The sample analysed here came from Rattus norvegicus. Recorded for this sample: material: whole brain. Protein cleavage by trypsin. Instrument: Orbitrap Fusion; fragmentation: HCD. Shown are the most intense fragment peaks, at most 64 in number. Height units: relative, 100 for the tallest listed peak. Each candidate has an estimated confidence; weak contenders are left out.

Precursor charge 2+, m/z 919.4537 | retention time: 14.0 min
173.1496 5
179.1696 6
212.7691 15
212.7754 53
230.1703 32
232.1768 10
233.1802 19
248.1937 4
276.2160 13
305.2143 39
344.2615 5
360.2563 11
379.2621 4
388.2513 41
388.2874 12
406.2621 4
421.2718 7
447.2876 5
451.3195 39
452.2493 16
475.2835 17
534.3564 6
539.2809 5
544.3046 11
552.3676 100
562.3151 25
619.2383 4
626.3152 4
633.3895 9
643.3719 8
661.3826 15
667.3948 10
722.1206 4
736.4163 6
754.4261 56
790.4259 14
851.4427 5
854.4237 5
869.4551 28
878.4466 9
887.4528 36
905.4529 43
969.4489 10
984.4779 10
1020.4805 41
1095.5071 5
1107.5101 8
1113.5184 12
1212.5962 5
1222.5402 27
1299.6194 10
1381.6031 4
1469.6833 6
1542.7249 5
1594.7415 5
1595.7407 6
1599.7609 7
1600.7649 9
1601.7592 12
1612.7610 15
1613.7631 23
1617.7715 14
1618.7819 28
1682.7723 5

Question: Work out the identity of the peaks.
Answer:
cleaved tag 305.2143
y(1) 451.3195
b(1) 452.2493
b(2)-CH4SO 475.2835
y(2)-H2O 534.3564
b(2) 539.2809
y(2) 552.3676
b(3)-CH4SO 562.3151
b(3) 626.3152
b(4)-CH4SO 661.3826
y(3) 667.3948
y(4)-H2O 736.4163
y(4) 754.4261
b(5)-CH4SO 790.4259
y(5)-H2O 851.4427
b(5) 854.4237
y(5) 869.4551
precursor-CH4SO++ 887.4528
b(6)-CH4SO 905.4529
b(6) 969.4489
y(6) 984.4779
b(7)-CH4SO 1020.4805
y(7)-H2O 1095.5071
b(8)-CH4SO 1107.5101
y(7) 1113.5184
y(8) 1212.5962
b(9)-CH4SO 1222.5402
y(9) 1299.6194

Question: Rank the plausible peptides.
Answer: (+304.21)-M(+15.99)SSVEDDSDTK(+304.21) (prob. 99%)

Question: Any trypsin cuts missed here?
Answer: There are none.